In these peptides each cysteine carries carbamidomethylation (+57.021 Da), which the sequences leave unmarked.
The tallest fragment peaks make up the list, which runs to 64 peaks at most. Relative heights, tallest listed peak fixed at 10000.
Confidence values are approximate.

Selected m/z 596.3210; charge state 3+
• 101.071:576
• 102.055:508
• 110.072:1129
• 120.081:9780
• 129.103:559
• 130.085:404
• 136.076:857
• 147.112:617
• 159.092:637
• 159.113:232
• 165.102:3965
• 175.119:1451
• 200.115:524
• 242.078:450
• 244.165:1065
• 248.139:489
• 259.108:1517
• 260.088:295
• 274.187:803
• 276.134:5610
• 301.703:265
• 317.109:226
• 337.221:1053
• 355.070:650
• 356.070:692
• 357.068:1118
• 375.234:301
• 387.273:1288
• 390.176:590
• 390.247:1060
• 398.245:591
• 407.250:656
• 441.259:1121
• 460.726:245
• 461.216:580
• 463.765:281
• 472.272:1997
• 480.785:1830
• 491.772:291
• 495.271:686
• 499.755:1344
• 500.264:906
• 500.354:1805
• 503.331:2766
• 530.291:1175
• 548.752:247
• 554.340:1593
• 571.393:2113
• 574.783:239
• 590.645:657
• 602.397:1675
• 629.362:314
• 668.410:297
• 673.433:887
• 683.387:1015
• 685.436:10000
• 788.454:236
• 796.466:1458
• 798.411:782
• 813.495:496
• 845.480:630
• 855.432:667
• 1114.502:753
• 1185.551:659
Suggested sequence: (+43.01)-RIQIEDGSGDAVLSRK (confidence 80%)
Neutral mass: 1785.941 Da
Peaks accounted for: y1 147.112; y3 390.247; y4 503.331; y5 602.397; y5++ 301.703; y6 673.433; y6++ 337.221; y7 788.454; y8 845.480; y10++ 495.271; b1 200.115; b3 441.259; b4 554.340; b5 683.387; b6 798.411; b7 855.432; b10 1114.502; b11 1185.551; y1-H2O 129.103; y1-NH3 130.085; b10-H2O++ 548.752; prec-NH3+++ 590.645; internal-DGS-H2O 242.078; internal-DGS 260.088; internal-DGSG 317.109; imm. Q 101.071; imm. E 102.055

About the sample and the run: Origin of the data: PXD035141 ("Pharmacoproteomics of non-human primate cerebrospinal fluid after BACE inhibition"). The sample under study is from Macaca mulatta. Sample details: material: cerebrospinal fluid. Proteins were proteolysed with trypsin. Mass spectrometer Q Exactive, fragmentation HCD.